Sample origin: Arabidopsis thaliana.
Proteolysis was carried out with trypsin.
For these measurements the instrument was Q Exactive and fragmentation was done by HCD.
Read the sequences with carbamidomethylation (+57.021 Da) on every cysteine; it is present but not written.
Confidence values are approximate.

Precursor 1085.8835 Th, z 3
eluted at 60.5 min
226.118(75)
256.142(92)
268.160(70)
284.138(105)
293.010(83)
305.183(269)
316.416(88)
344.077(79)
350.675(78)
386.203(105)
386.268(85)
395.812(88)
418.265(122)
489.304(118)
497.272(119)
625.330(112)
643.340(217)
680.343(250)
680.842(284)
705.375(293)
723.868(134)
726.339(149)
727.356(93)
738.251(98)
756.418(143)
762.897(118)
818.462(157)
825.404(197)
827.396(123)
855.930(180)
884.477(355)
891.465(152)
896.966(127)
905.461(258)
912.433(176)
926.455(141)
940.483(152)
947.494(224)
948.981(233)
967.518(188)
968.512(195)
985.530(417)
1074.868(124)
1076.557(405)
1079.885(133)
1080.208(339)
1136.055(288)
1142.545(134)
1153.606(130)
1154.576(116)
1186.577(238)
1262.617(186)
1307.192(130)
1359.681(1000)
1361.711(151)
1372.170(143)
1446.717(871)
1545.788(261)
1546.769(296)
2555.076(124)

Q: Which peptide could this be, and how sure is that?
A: {"LSANKELQTPAKENGEVSPWEELSEALSAK": "confident"}

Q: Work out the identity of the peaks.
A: 256.142 (int(PW-28)) | 284.138 (int(PW)) | 305.183 (y3) | 386.203 (b4) | 418.265 (y4) | 489.304 (y5) | 497.272 (b5-17) | 625.330 (b6-18) | 643.340 (b6) | 680.343 (y12(2+)) | 680.842 (y12(2+) isotope) | 705.375 (y7) | 723.868 (y13(2+)) | 756.418 (b7) | 762.897 (b14(2+)) | 818.462 (y8) | 855.930 (b16(2+)) | 884.477 (b8) | 896.966 (b17-17(2+)) | 905.461 (b17(2+)) | 940.483 (b18-17(2+)) | 947.494 (y9) | 948.981 (b18(2+)) | 967.518 (b9-18) | 968.512 (b9-17) | 985.530 (b9) | 1076.557 (y10) | 1079.885 (precursor-18(3+)) | 1080.208 (precursor-17(3+)) | 1136.055 (y21(2+)) | 1153.606 (b11) | 1186.577 (y22(2+)) | 1262.617 (y11) | 1359.681 (y12) | 1446.717 (y13) | 1545.788 (y14) | 1546.769 (b29-17(2+))